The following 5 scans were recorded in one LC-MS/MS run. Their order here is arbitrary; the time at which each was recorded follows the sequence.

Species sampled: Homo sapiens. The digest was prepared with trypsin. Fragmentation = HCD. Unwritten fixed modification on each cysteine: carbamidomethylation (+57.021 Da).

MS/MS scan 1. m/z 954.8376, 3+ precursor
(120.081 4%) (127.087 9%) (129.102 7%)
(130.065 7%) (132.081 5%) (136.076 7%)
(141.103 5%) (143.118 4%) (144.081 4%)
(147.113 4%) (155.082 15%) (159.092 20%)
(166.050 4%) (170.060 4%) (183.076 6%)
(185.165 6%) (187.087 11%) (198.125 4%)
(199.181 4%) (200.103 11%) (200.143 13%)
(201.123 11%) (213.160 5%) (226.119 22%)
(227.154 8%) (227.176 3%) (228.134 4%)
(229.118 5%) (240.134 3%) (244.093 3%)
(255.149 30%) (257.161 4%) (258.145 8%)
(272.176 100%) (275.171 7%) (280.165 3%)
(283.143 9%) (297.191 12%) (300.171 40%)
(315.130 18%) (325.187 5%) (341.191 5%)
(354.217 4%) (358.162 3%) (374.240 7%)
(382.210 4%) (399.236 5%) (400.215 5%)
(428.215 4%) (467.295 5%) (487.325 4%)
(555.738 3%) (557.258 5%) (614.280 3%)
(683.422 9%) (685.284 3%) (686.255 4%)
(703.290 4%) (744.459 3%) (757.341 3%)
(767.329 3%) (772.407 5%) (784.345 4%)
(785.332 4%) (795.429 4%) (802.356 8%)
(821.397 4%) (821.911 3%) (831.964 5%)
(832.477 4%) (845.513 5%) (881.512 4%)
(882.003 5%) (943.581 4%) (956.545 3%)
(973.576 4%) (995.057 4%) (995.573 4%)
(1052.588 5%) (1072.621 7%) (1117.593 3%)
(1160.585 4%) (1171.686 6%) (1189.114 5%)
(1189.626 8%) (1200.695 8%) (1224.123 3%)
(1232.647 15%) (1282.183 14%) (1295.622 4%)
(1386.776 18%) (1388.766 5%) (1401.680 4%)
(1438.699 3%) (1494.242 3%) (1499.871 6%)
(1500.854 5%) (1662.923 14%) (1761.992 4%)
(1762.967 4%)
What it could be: {"WIVSGSEDNLVYIWNLQTKEIVQK": "99%"}
Marked peaks: y1-H2O 129.102 | immonium Y 136.076 | y1 147.113 | immonium W 159.092 | int(IV-CO) 185.165 | int(IV) 213.160 | int(NL) 228.134 | y2-H2O 257.161 | y2-NH3 258.145 | a2 272.176 | y2 275.171 | b2 300.171 | y3 374.240 | b3 399.236 | y4 487.325 | y6 744.459 | y13 2+ 831.964 | y7 845.513 | y14 2+ 881.512 | y8-NH3 956.545 | y8 973.576 | y16 2+ 995.057 | y17 2+ 1052.588 | y20 2+ 1189.114 | y10 1200.695 | y21-NH3 2+ 1224.123 | y21 2+ 1232.647 | y22 2+ 1282.183 | y11 1386.776 | y12 1499.871 | y13 1662.923 | y14 1761.992
Eluted at 58.6 min

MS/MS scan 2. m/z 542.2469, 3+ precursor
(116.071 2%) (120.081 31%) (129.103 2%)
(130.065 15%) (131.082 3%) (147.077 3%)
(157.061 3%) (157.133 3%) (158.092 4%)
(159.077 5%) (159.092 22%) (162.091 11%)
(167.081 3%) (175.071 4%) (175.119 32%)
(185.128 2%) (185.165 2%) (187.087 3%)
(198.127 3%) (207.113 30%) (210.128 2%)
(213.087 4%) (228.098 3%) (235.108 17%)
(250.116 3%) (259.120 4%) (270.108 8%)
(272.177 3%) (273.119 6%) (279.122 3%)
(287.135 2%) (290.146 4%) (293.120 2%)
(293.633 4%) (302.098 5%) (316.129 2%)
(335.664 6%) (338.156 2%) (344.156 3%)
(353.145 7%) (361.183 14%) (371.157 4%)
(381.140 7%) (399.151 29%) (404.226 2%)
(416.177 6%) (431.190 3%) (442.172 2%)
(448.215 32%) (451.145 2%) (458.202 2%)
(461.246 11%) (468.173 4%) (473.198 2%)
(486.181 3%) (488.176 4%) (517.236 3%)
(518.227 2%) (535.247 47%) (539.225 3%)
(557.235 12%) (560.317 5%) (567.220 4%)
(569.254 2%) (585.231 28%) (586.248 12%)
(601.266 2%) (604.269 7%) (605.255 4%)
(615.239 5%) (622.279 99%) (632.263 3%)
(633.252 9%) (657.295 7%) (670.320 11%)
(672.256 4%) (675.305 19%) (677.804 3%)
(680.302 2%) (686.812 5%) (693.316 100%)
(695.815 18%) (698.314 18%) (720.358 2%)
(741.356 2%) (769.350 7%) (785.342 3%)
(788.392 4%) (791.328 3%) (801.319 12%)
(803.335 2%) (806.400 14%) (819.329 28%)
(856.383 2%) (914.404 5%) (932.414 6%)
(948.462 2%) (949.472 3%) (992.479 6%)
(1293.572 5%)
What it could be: {"FSPN(+0.98)GEWLASSSADR": "99%"}
Marked peaks: immonium F 120.081 | int(AS-CO) 131.082 | int(SS-CO) 147.077 | int(SS-H2O) 157.061 | int(LA-CO) 157.133 | y1-NH3 158.092 | int(AS) 159.077 | immonium W 159.092 | int(SS) 175.071 | y1 175.119 | int(LA) 185.128 | a2 207.113 | int(PN(+0.98)) 213.087 | b2 235.108 | y5-H2O 2+ 259.120 | int(PN(+0.98)G) 270.108 | y2-NH3 273.119 | y2 290.146 | int(N(+0.98)GE) 302.098 | int(EW) 316.129 | y7-H2O 2+ 338.156 | y3-NH3 344.156 | y3 361.183 | int(PN(+0.98)GE) 399.151 | y4-NH3 431.190 | y4 448.215 | int(N(+0.98)GEW) 488.176 | y5-H2O 517.236 | y5 535.247 | int(PN(+0.98)GEW) 585.231 | y6-H2O 604.269 | y6-NH3 605.255 | b6-H2O 615.239 | y6 622.279 | b6 633.252 | y7-H2O 675.305 | y13-H2O 2+ 686.812 | y7 693.316 | y13 2+ 695.815 | int(PN(+0.98)GEWL) 698.314 | y8-H2O 788.392 | b7-H2O 801.319 | y8 806.400 | b7 819.329 | b8-H2O 914.404 | b8 932.414 | y9 992.479 | y12 1293.572
Eluted at 40.7 min

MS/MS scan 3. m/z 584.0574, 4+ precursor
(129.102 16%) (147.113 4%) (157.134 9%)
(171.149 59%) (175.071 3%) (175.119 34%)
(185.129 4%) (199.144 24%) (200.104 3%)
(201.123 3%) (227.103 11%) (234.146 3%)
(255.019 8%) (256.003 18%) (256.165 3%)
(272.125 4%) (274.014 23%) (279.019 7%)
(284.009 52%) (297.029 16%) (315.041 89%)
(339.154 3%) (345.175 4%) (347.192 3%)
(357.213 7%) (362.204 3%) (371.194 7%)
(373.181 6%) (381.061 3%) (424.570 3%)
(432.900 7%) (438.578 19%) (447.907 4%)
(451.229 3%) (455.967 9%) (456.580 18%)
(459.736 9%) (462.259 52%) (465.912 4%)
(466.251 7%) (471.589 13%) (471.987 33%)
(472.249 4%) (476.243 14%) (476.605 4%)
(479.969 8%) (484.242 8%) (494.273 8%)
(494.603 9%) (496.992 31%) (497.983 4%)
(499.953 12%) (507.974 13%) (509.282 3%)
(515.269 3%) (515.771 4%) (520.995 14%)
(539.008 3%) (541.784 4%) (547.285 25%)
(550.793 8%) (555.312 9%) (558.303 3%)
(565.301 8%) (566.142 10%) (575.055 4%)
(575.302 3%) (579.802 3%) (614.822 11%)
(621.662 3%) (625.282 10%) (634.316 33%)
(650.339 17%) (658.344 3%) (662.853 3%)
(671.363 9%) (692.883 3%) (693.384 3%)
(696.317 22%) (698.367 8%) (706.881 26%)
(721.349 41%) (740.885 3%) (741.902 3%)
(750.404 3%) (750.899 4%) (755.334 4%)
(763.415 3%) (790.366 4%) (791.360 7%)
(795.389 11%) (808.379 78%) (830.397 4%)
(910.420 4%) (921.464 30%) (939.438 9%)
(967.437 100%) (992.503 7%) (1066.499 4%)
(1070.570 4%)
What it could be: {"(+42.01)-ATKESRDAKAQLALSSSANQSK": "99%"}
Marked peaks: y1-H2O 129.102 | y1 147.113 | y2 234.146 | y3-NH3 345.175 | y3 362.204 | int(ESR) 373.181 | b12 3+ 447.907 | b8 2+ 451.229 | b13 3+ 471.589 | b4 472.249 | y4 476.243 | b14 3+ 509.282 | b9 2+ 515.269 | b10-H2O 2+ 541.784 | y5 547.285 | b10 2+ 550.793 | prec-NH3 4+ 579.802 | b11 2+ 614.822 | y6 634.316 | b12-NH3 2+ 662.853 | b12 2+ 671.363 | b13-NH3 2+ 698.367 | b13 2+ 706.881 | y7 721.349 | b14 2+ 763.415 | y8-H2O 790.366 | y8-NH3 791.360 | y8 808.379 | b7 830.397 | y9 921.464 | y10 992.503
Eluted at 28.5 min

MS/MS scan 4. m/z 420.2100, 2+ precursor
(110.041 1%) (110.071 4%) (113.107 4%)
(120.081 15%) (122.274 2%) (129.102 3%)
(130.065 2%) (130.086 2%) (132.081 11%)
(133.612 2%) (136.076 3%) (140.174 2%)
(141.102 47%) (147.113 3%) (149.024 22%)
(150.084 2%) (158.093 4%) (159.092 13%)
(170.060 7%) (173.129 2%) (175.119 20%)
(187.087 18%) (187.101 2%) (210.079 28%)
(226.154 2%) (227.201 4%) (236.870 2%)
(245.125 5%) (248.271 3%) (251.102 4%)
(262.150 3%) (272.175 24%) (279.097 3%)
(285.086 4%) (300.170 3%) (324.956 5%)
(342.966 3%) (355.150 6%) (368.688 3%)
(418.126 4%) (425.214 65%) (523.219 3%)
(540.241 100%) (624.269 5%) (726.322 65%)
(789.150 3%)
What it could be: {"LWDYSR": "90%"}
Marked peaks: immonium Y 136.076 | y1-NH3 158.093 | immonium W 159.092 | y1 175.119 | y2-NH3 245.125 | int(YS) 251.102 | y2 262.150 | a2 272.175 | int(DY) 279.097 | b2 300.170 | y5-NH3 2+ 355.150 | y3 425.214 | y4-NH3 523.219 | y4 540.241 | y5 726.322
Eluted at 64.6 min

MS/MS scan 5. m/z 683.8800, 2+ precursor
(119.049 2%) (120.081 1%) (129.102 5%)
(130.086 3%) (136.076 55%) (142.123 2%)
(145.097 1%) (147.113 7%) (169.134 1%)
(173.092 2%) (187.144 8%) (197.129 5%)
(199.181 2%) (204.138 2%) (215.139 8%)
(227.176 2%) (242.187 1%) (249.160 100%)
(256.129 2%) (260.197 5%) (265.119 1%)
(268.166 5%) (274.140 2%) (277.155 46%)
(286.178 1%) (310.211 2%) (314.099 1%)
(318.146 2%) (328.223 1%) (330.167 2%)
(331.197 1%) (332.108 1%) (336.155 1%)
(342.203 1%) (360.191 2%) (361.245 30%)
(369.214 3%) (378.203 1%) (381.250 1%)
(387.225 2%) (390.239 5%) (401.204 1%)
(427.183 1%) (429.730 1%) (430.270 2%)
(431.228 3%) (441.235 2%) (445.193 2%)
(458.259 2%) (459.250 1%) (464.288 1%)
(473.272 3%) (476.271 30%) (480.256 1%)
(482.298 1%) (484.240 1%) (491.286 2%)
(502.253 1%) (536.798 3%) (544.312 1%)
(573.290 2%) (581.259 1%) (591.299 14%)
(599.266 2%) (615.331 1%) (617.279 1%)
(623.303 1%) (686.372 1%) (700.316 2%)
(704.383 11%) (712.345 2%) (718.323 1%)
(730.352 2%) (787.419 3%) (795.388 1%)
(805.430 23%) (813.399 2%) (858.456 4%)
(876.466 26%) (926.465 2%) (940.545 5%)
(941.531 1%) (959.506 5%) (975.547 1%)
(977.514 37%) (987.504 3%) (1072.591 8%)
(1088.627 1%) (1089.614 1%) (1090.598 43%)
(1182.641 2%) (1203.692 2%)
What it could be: {"YILTATLDN(+0.98)TLK": "99%"}
Marked peaks: y1-H2O 129.102 | y1-NH3 130.086 | immonium Y 136.076 | int(TA-CO) 145.097 | y1 147.113 | int(TA) 173.092 | int(LT-CO) 187.144 | int(LT-H2O) 197.129 | int(IL-CO) 199.181 | int(LT) 215.139 | int(IL) 227.176 | y2-H2O 242.187 | a2 249.160 | int(TAT-H2O) 256.129 | y2 260.197 | int(LTA-H2O) 268.166 | int(TAT) 274.140 | b2 277.155 | int(LTA) 286.178 | int(ILT-H2O) 310.211 | int(DN(+0.98)T-H2O) 314.099 | int(ILT) 328.223 | int(TLD) 330.167 | int(DN(+0.98)T) 332.108 | y3 361.245 | int(LTAT) 387.225 | b3 390.239 | int(ATLD) 401.204 | y8-H2O 2+ 429.730 | int(TLDN(+0.98)) 445.193 | y4-H2O 458.259 | b4-H2O 473.272 | y4 476.271 | y9-H2O 2+ 480.256 | b4 491.286 | y10-H2O 2+ 536.798 | b5-H2O 544.312 | y5-H2O 573.290 | y5 591.299 | y6-H2O 686.372 | y6 704.383 | y7-H2O 787.419 | y7 805.430 | y8-H2O 858.456 | y8 876.466 | y9-H2O 959.506 | y9 977.514 | y10-H2O 1072.591 | y10 1090.598 | y11 1203.692
Eluted at 45.0 min